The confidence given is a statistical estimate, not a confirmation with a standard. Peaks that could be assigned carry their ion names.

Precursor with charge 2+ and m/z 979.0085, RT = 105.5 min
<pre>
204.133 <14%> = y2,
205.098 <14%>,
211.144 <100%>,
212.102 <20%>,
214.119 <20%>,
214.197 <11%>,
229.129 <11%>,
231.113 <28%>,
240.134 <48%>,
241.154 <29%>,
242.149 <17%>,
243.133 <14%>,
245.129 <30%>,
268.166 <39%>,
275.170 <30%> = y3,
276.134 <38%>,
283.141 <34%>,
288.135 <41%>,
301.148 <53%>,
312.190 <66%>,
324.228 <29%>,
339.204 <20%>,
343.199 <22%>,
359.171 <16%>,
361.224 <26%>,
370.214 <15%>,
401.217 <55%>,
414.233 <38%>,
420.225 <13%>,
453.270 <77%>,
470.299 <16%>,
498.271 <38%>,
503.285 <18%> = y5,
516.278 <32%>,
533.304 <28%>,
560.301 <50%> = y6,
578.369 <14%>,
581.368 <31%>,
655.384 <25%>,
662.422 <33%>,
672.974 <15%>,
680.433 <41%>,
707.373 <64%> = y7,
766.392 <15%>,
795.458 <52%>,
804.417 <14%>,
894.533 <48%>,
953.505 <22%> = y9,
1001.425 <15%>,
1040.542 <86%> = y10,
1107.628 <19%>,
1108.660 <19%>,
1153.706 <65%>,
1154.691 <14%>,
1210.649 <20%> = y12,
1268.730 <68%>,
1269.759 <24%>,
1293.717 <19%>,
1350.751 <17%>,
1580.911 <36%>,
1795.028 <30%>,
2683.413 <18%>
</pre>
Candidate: ILSFGNDGISFVFGDLAGK
Confidence: 90%
Other possibilities: -
Mods: none
Theoretical neutral mass: 1955.9993 Da
Precursor mass error: +1.6 ppm
Matched intensity: 15%
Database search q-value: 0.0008
Protein: Na+ dependent nucleoside transporter family protein (BG04_439, A0A0B6AKG4)
Neutral mass: 1956.002 Da
Order taken from the database: I1-D7, G8-I9, F11-V12, D15-L16, G18-K19

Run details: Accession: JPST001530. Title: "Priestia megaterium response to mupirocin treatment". The sample under study is from Priestia megaterium NBRC 15308 = ATCC 14581. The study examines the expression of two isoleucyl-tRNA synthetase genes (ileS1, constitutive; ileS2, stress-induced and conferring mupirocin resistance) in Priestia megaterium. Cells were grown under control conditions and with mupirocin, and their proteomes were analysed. The sample: strain: NBRC 15308 (ATCC 14581). Enzymatic digestion was performed using trypsin. The mass spectrometer was Q Exactive.